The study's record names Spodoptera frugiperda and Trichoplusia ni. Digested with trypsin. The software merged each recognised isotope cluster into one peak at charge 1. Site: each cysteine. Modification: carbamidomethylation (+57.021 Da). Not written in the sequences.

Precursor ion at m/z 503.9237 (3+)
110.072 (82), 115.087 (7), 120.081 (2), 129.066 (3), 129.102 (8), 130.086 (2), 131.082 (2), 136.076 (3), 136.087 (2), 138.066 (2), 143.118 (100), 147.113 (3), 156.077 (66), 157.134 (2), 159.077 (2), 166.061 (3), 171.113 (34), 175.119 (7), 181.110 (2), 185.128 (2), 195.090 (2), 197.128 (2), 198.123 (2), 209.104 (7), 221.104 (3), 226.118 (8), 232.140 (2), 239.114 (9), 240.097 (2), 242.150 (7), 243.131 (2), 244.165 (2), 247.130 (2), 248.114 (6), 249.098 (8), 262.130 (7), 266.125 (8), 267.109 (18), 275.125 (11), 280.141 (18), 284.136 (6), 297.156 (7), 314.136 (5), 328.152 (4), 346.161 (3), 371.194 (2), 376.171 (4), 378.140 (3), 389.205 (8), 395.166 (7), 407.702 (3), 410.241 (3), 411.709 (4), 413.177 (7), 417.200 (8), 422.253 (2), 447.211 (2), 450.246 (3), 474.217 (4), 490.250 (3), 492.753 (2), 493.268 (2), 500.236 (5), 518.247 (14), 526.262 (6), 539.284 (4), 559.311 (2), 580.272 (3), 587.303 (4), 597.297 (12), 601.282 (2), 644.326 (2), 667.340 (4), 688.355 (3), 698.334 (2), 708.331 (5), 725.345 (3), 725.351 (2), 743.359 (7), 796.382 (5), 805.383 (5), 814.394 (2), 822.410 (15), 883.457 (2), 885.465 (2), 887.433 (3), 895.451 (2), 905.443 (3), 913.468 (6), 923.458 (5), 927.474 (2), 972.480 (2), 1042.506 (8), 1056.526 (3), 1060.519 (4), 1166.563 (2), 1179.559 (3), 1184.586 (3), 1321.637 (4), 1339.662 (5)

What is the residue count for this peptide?
14 residues.

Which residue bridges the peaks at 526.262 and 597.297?
The interval measures 71.035 and matches alanine (A), residue mass 71.037.

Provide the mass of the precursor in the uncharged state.
The expression (m/z − 1.00728) × 3 evaluates to 1508.749 Da.

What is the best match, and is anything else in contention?
AVAAHHTPQALEQH (0.99)

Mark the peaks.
[(156.077, "y1"), (284.136, "y2"), (413.177, "y3"), (526.262, "y4"), (597.297, "y5"), (725.351, "y6"), (822.410, "y7"), (411.709, "y7^2"), (923.458, "y8"), (1060.519, "y9"), (1339.662, "y12"), (171.113, "b2"), (242.150, "b3"), (450.246, "b5"), (587.303, "b6"), (688.355, "b7"), (913.468, "b9"), (492.753, "b10^2"), (138.066, "y1-H2O"), (266.125, "y2-H2O"), (267.109, "y2-NH3"), (395.166, "y3-H2O"), (580.272, "y5-NH3"), (708.331, "y6-NH3"), (805.383, "y7-NH3"), (905.443, "y8-H2O"), (1042.506, "y9-H2O"), (1179.559, "y10-H2O"), (1321.637, "y12-H2O"), (895.451, "b9-H2O"), (143.118, "a2"), (422.253, "a5"), (559.311, "a6"), (885.465, "a9"), (157.134, "int. AL-CO"), (181.110, "int. AH-CO"), (185.128, "int. AL"), (198.123, "int. PQ-CO"), (209.104, "int. AH"), (221.104, "int. HT-H2O"), (226.118, "int. PQ"), (239.114, "int. HT"), (247.130, "int. HH-CO"), (275.125, "int. HH"), (280.141, "int. AAH"), (297.156, "int. PQA"), (346.161, "int. AHH"), (371.194, "int. LEQ"), (376.171, "int. HHT"), (410.241, "int. PQAL"), (417.200, "int. AAHH"), (447.211, "int. AHHT"), (539.284, "int. PQALE"), (667.340, "int. PQALEQ"), (110.072, "immonium H")]

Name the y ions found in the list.
y1, y2, y3, y4, y5, y6, y7, y8, y9 and y12.